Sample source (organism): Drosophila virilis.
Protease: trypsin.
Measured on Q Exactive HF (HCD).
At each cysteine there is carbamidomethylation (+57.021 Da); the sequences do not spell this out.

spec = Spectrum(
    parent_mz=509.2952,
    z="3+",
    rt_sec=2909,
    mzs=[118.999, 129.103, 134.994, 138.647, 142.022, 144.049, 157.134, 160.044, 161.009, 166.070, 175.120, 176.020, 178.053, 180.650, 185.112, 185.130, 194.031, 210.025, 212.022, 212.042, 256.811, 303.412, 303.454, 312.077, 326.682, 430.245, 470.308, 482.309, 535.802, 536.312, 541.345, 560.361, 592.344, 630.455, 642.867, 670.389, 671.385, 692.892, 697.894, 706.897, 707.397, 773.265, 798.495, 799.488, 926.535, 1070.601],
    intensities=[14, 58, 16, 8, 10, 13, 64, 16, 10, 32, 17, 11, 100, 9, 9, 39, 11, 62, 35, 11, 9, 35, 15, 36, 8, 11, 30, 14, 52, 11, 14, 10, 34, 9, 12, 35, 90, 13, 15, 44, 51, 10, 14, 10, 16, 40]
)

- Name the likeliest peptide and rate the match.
    LAGTLGSGAKEAPVVR (99%)

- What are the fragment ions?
  175.120 [y1]; 470.308 [y4]; 541.345 [y5]; 670.389 [y6]; 798.495 [y7]; 926.535 [y9]; 1070.601 [y11]; 535.802 [y11^2]; 592.344 [y12^2]; 642.867 [y13^2]; 671.385 [y14^2]; 706.897 [y15^2]; 185.130 [b2]; 697.894 [y15-H2O^2]; 157.134 [a2]; 707.397 [y15^2 M+1]

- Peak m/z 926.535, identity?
  m/z 926.535 is due to y9, that is, the last 9 residues (GAKEAPVVR), charge 1+.

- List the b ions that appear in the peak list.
  b2.